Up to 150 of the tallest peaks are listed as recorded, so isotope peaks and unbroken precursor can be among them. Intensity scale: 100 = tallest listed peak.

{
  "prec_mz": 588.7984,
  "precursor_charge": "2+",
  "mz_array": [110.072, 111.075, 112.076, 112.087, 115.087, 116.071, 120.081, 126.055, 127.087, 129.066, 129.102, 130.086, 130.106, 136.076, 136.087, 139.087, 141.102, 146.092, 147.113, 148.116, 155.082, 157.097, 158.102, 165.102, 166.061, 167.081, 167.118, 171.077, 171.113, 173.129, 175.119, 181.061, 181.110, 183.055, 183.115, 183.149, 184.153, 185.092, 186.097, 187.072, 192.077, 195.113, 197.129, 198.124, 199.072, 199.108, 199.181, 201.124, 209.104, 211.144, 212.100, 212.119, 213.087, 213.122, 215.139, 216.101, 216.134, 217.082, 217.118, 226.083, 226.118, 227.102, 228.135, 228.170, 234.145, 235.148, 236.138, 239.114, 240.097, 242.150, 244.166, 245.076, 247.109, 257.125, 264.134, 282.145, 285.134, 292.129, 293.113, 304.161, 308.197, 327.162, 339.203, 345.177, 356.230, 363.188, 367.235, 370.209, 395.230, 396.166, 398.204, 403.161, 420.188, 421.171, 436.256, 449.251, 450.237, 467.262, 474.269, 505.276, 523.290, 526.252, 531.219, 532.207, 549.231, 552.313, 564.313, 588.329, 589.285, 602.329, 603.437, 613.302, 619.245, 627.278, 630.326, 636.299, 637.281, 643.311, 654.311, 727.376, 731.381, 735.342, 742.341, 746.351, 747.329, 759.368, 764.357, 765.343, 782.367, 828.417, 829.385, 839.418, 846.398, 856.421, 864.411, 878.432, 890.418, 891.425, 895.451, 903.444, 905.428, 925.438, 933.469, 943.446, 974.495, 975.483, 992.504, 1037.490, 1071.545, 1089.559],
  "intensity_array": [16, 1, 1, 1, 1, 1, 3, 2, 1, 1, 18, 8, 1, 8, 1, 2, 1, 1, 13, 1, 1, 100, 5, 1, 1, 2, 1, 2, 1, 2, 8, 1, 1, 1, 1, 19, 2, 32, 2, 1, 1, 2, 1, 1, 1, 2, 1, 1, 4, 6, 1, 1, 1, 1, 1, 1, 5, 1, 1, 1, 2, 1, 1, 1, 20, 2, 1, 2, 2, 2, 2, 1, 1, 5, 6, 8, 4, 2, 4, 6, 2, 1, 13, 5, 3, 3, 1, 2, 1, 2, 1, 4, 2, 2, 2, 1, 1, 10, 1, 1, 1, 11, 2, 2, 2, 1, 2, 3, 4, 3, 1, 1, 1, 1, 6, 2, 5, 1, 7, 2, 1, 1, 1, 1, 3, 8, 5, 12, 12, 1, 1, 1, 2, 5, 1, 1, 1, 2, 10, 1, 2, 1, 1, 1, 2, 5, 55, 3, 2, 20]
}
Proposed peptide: SPPIQQYESK - high, 99%
Modified residues: none
Theoretical neutral mass: 1175.5823 Da
Intensity explained: 77%
Cleavages seen: 9 of 9
Neutral mass: 1175.582 Da
Identified fragments: a2 = 157.097 | y8 = 992.504 | b2 = 185.092 | y2 = 234.145 | y9 = 1089.559 | int. PI-CO = 183.149 | y1-H2O = 129.102 | int. PIQ = 339.203 | y1 = 147.113 | y6-NH3 = 765.343 | y6 = 782.367 | y4 = 526.252 | int. PIQQ = 467.262 | y7 = 895.451 | y1-NH3 = 130.086 | b3 = 282.145 | imm(Y) = 136.076 | int. PIQQYE = 759.368 | y5 = 654.311 | int. PI = 211.144 | b3-H2O = 264.134 | int. PIQQY = 630.326 | y5-NH3 = 637.281 | y8-NH3 = 975.483 | a2 isotope = 158.102 | y6-H2O = 764.357 | y2-H2O = 216.134 | int. QQ = 257.125 | y3-H2O = 345.177 | int. QYE-H2O = 403.161 | int. YE = 293.113 | y3 = 363.188 | y5-H2O = 636.299 | int. IQ = 242.150 | int. PPIQ = 436.256 | int. QYE = 421.171 | int. PP = 195.113 | int. PPIQQY = 727.376 | b2-H2O = 167.081 | int. QQYE = 549.231 | y9-H2O = 1071.545 | b2 isotope = 186.097 | int. PPIQQ = 564.313 | int. QQY = 420.188 | int. QY = 292.129 | int. PPI = 308.197 | y8-H2O = 974.495 | y2 isotope = 235.148 | int. PI-CO isotope = 184.153 | int. IQQ = 370.209 | b4 = 395.230 | b8 = 943.446 | a4 = 367.235 | y1-H2O isotope = 130.106 | int. ES = 217.082 | y7-NH3 = 878.432 | int. ES-H2O = 199.072 | y1 isotope = 148.116 | int. PP-CO = 167.118 | b5 = 523.290 | y2-NH3 = 217.118 | b8-H2O = 925.438 | b5-H2O = 505.276

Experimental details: Organisms in this study: Spodoptera frugiperda and Trichoplusia ni. Sample conditions: strain: Sf21; material: cells; extract: tryptic peptides, high pH reversed-phase prefractionated; method: MaxQuant Andromeda peak list, HCD FTMS. Enzymatic digestion was performed using trypsin. Charge deconvolution was applied to those fragments whose charge was readable.